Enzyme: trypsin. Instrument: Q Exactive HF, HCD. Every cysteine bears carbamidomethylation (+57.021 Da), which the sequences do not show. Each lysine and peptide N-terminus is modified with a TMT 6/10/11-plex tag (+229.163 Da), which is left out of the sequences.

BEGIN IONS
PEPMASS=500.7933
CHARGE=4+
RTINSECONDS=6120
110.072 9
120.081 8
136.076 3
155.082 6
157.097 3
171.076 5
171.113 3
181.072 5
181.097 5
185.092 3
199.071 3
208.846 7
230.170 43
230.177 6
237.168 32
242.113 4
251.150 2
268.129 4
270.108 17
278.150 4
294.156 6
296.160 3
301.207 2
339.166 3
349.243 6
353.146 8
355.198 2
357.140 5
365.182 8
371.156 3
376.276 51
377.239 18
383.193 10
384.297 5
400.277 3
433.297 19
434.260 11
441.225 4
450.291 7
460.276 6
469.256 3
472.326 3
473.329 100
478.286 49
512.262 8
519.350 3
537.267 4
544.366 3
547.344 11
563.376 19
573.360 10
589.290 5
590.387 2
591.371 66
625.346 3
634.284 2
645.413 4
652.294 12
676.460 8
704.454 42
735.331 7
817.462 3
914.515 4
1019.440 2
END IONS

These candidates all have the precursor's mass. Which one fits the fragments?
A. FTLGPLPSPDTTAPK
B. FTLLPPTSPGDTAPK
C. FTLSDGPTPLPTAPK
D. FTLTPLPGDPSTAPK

Option: B; peptide: FTLLPPTSPGDTAPK.

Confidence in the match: firm
Fragment matches: 376.276 = y1 +K | 473.329 = y2 +P | 237.168 = y2++ | 544.366 = y3 +A | 645.413 = y4 +T | 817.462 = y6 +GD | 914.515 = y7 +P | 377.239 = b1 +F | 478.286 = b2 +T | 591.371 = b3 +L | 704.454 = b4 +L | 460.276 = b2-H2O | 573.360 = b3-H2O | 349.243 = a1 | 450.291 = a2 | 563.376 = a3 | 676.460 = a4 | 155.082 = internal PG | 157.097 = internal SP-CO | 185.092 = internal SP | 242.113 = internal SPG | 270.108 = internal PGD | 278.150 = internal PPT-H2O | 296.160 = internal PPT | 357.140 = internal SPGD | 371.156 = internal PGDT | 383.193 = internal PPTS | 537.267 = internal PPTSPG | 120.081 = imm(F) | 230.170 = tag ion